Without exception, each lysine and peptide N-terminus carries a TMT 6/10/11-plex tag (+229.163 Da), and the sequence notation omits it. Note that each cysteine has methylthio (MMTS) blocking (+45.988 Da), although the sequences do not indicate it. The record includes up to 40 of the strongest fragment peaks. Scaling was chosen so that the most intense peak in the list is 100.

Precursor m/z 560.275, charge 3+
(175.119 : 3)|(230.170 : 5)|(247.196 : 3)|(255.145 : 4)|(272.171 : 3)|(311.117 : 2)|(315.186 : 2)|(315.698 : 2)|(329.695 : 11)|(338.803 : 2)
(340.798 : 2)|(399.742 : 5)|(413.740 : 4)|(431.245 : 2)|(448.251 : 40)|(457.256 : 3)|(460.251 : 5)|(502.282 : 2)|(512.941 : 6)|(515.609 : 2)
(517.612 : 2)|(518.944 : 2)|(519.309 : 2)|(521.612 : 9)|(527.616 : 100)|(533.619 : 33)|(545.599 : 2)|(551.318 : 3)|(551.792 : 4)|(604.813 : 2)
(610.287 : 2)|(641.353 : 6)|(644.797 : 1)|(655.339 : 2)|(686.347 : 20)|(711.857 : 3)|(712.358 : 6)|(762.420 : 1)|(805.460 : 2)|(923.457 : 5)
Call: GSGARPAS(+79.97)PESTPR (prob. 99%)
Formula: C63[13C]4H113N21[15N]O26P | Monoisotopic mass: 1677.8039 Da | Explained intensity: 69% | Bonds covered: 8 of 13 | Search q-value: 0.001 | Protein match: Perilipin-1 (Plin1, Q8CGN5) | Location: 432-445 | Taxon: Mus musculus | Observed mass: 1677.803 Da
Marked peaks: 175.12 (y1) | 230.17 (whole tag) | 255.15 (y2-17) | 272.17 (y2) | 329.70 (b5(2+)) | 413.74 (b7(2+)) | 431.25 (b3) | 448.25 (b8-98(2+)) | 460.25 (y4) | 502.28 (b4) | 527.62 (precursor-98(3+)) | 604.81 (b11-98(2+)) | 610.29 (b10(2+)) | 641.35 (b5-17) | 644.80 (b11-18(2+)) | 655.34 (b12-98(2+)) | 686.35 (y6) | 923.46 (y9-98)

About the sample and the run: The sample material stems from Mus musculus. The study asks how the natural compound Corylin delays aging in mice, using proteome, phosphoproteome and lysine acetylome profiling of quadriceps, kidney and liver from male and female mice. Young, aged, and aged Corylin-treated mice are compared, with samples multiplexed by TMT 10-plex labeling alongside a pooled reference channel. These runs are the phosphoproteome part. Conditions of this sample: strain: C57BL/6J; material: quadriceps muscle; extract: TiO2 phosphopeptide enrichment (acetyl-lysine flow-through); sex: female; mixed groups: young, aged, aged + Corylin, pooled reference. The digestion used trypsin. Note that the instrument was Orbitrap Fusion Lumos.